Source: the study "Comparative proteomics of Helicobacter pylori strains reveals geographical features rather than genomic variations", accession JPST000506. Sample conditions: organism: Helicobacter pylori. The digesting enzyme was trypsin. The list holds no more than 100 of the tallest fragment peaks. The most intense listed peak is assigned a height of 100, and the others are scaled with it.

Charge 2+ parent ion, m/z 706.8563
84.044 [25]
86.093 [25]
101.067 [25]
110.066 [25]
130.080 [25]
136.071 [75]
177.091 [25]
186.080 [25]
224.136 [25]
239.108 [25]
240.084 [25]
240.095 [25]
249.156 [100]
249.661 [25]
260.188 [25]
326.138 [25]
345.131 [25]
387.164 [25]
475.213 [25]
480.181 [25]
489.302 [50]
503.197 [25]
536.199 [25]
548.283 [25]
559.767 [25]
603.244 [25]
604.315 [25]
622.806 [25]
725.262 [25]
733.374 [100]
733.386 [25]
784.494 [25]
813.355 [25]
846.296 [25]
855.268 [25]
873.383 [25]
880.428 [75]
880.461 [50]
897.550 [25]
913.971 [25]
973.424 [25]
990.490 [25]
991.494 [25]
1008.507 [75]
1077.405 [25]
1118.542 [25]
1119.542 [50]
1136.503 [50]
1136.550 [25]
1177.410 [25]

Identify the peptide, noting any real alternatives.
1) YIQQFEDTQLK [99%]

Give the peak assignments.
84.044	Imm-E-H2O
249.156	a2
489.302	y4
559.767	y9-H2O(2+)
733.374	y6
880.428	y7
990.490	y8-H2O
991.494	y8-H2O M+1
1008.507	y8
1118.542	y9-H2O
1119.542	y9-NH3
1136.503	b9-NH3
1136.550	y9